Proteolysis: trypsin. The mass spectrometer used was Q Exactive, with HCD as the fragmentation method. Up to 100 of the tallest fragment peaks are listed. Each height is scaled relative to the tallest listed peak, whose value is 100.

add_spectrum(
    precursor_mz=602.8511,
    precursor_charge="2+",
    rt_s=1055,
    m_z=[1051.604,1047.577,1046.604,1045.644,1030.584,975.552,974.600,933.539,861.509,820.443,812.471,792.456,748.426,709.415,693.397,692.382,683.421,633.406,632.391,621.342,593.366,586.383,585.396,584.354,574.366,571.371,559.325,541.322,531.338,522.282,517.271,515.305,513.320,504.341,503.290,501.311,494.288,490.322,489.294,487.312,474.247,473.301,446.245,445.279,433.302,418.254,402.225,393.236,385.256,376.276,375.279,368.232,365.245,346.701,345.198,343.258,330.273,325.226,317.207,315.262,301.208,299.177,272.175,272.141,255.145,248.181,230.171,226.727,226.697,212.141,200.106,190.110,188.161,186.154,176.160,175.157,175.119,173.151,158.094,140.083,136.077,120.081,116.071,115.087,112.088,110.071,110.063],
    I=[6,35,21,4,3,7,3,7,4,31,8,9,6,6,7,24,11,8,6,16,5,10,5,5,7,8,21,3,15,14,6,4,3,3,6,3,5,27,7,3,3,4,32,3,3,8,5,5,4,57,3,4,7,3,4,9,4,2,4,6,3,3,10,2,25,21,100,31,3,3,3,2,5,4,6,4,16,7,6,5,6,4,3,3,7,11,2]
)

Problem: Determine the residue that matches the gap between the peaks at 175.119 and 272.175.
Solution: The interval measures 97.056 and matches proline (P), residue mass 97.053.

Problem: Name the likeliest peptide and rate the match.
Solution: [TMT6plex]-YEVAQLPR [99%]

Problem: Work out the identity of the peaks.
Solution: R-NH3 immonium = 112.09, Y immonium = 136.08, y1-NH3 = 158.09, y1 = 175.12, whole tag = 230.17, y2-NH3 = 255.15, y2 = 272.18, VAQ internal = 299.18, a1 = 365.25, y3-NH3 = 368.23, y3 = 385.26, b1 = 393.24, a2 = 494.29, y4 = 513.32, b2 = 522.28, y5 = 584.35, a3 = 593.37, b3 = 621.34, y6 = 683.42, b4 = 692.38, a5 = 792.46, y7 = 812.47, b5 = 820.44, b6 = 933.54, b7 = 1030.58